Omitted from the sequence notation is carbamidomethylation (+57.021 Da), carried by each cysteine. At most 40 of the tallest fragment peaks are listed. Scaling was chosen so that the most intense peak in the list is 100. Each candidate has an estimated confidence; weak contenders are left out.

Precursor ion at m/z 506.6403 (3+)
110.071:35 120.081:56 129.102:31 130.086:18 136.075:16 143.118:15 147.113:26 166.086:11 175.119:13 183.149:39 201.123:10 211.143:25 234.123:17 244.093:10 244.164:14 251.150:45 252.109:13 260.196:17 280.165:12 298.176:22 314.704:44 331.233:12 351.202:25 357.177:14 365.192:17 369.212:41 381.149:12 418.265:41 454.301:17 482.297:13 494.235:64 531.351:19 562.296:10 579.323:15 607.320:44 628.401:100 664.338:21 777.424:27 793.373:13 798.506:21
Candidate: IHNELIGLPLSALK
P(correct): 0.99
Other contenders: n/a
Theoretical neutral mass: 1516.8977 Da
Error: +0.9 ppm
Organism: Escherichia coli
Measured neutral mass: 1516.899 Da
Residues the ladder does not order: I1-H2
Matched peaks: 628.40 y6, 494.24 b4, 251.15 b2, 314.70 y6 2+, 607.32 b5, 369.21 PLSA internal, 418.27 y4, 183.15 LP-CO internal, 110.07 immonium H, 129.10 y1-H2O, 777.42 b7, 147.11 y1, 211.14 LP internal, 298.18 PLS internal, 798.51 y8, 531.35 y5, 130.09 y1-NH3, 260.20 y2, 365.19 b3, 579.32 a5, 357.18 NEL internal, 482.30 PLSAL internal, 252.11 HN internal, 381.15 HNE internal, 331.23 y3, 280.17 PLS-H2O internal, 201.12 y4-NH3 2+, 244.09 NE internal

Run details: Sample from Escherichia coli. enzyme=trypsin. Instrument = Q Exactive; fragmentation = HCD.